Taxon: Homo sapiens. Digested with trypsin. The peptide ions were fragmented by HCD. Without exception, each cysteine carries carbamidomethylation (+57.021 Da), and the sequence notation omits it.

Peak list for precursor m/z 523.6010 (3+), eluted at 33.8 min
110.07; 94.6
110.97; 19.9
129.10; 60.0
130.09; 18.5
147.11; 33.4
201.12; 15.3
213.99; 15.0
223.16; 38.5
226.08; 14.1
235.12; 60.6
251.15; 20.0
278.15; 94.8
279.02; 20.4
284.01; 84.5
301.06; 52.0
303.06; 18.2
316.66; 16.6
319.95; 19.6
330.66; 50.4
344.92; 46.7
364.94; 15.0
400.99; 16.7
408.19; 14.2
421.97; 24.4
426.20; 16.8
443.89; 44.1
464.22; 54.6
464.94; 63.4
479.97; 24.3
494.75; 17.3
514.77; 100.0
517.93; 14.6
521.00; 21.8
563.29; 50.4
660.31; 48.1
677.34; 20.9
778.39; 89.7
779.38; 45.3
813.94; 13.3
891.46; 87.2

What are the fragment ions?
147.11 y1 +K | 278.15 y2 +M | 464.22 y4 +GE | 563.29 y5 +V | 677.34 y6 +N | 778.39 y7 +T | 891.46 y8 +I | 514.77 y9 2+ +H | 129.10 y1-H2O | 130.09 y1-NH3 | 226.08 b2-H2O | 426.20 b4-H2O | 660.31 b6-H2O | 330.66 b6-H2O 2+ | 494.75 b9-H2O 2+ | 517.93 parent-NH3 3+ | 201.12 int IS | 223.16 int HI-CO | 235.12 int PH | 251.15 int HI | 110.07 imm. H

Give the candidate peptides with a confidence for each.
QDISPHITNVGEMK [0.99]

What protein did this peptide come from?
Mitochondrial nicotinamide adenine dinucleotide transporter SLC25A51 (SLC25A51, Q9H1U9), residues 19 to 32; number of other genes with the same peptide: 1.

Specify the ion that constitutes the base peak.
The identity of the m/z 514.77 peak is y9 2+: the last 9 residues (HITNVGEMK), charge 2+.

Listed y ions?
y1, y2, y4, y5, y6, y7, y8 and y9.

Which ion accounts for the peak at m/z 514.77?
The ion at m/z 514.77 is y9 2+, corresponding to the last 9 residues (HITNVGEMK), charge 2+.